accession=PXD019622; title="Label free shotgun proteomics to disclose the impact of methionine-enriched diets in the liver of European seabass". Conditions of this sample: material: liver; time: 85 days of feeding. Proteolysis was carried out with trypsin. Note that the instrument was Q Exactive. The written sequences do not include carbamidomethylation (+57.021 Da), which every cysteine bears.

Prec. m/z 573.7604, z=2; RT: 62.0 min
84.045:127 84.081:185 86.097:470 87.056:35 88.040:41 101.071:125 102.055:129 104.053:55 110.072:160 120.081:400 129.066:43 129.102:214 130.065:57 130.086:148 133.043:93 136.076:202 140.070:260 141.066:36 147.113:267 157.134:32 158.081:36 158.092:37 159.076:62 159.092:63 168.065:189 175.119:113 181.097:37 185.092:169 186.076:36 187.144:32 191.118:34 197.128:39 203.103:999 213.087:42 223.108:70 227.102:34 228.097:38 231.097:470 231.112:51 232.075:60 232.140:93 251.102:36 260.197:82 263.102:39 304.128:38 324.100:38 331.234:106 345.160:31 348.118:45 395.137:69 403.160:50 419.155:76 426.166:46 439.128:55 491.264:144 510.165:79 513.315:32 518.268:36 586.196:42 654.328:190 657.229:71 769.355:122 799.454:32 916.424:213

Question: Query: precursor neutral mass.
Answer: Result 1145.506 Da; calc: (m/z − 1.00728) × 2.

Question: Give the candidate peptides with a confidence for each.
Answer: TEFDYCAIK (99%)

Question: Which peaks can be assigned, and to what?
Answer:
84.045 → Imm-E-H2O
84.081 → Imm-K-NH3
86.097 → Imm-L/I
88.040 → Imm-D
102.055 → Imm-E
120.081 → Imm-F
129.102 → y1-H2O
130.086 → y1-NH3
133.043 → Imm-C(cam)
136.076 → Imm-Y
147.113 → y1
203.103 → a2
213.087 → b2-H2O
231.097 → b2
232.075 → internal-CA
260.197 → y2
263.102 → internal-FD
324.100 → internal-YC
331.234 → y3
345.160 → internal-CAI
395.137 → internal-YCA
426.166 → internal-FDY
439.128 → internal-DYC
491.264 → y4
510.165 → internal-DYCA
586.196 → internal-FDYC
654.328 → y5
769.355 → y6
916.424 → y7

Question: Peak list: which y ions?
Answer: y1, y2, y3, y4, y5, y6 and y7.

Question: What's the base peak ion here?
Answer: m/z 203.103 is a2: the first 2 residues (TE), charge 1+, minus CO.

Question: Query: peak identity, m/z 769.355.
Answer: m/z 769.355, ion y6, the last 6 residues (DYCAIK), charge 1+.